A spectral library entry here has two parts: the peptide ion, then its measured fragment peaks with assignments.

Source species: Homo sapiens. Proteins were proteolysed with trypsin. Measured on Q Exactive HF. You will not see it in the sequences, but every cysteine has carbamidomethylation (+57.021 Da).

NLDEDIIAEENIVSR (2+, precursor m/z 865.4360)
(120.081 22)
(129.102 13)
(130.086 10)
(133.043 13)
(136.076 20)
(147.113 14)
(175.119 13) (y1)
(183.113 12)
(200.139 60) (a2)
(201.123 22) (internal LD-CO)
(211.107 11) (b2-NH3)
(227.174 12) (internal II)
(228.134 44) (b2)
(229.116 10) (internal LD)
(245.077 8) (internal DE)
(262.152 14) (y2)
(343.160 21) (b3)
(359.202 10)
(360.104 14) (internal DED)
(361.219 16) (y3)
(472.201 9) (b4)
(473.188 16) (internal LDED)
(587.227 33) (b5)
(588.346 15) (y5)
(672.319 9) (a6)
(673.329 10)
(700.310 18) (b6)
(717.389 20) (y6)
(738.363 12)
(809.446 11)
(846.430 37) (y7)
(917.467 100) (y8)
(919.465 10)
(1030.551 94) (y9)
(1143.637 20) (y10)
(1144.626 14)
(1252.551 20)
(1258.663 26) (y11)
(1387.710 14) (y12)
(1502.735 26) (y13)
How sure: 99%

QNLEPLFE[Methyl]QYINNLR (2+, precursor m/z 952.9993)
(136.076 8) (immonium Y)
(147.112 6)
(175.120 8) (y1)
(183.149 9) (internal PL-CO)
(198.087 6)
(211.144 8) (internal PL)
(225.098 15) (b2-H2O)
(226.082 11) (b2-NH3)
(234.145 5)
(243.109 25) (b2)
(243.135 6) (internal LE)
(284.124 4)
(294.145 9)
(311.171 15)
(338.182 12) (b3-H2O)
(339.165 22) (b3-NH3)
(340.184 4) (internal LEP)
(356.193 20) (b3)
(358.213 5) (internal PLF)
(397.209 6)
(439.230 5)
(467.224 21) (b4-H2O)
(468.211 12) (b4-NH3)
(485.233 11) (b4)
(516.291 10) (y4)
(629.377 8) (y5)
(710.887 5) (y11++)
(792.433 13) (y6)
(851.421 7)
(852.403 20)
(920.495 14) (y7)
(943.992 7) (precursor-H2O++)
(1063.552 25) (y8)
(1210.621 23) (y9)
(1323.697 6) (y10)
(1403.727 6) (y11-NH3)
(1420.757 100) (y11)
(1549.809 15) (y12)
(1662.878 7) (y13)
(1663.904 6)
How sure: 90%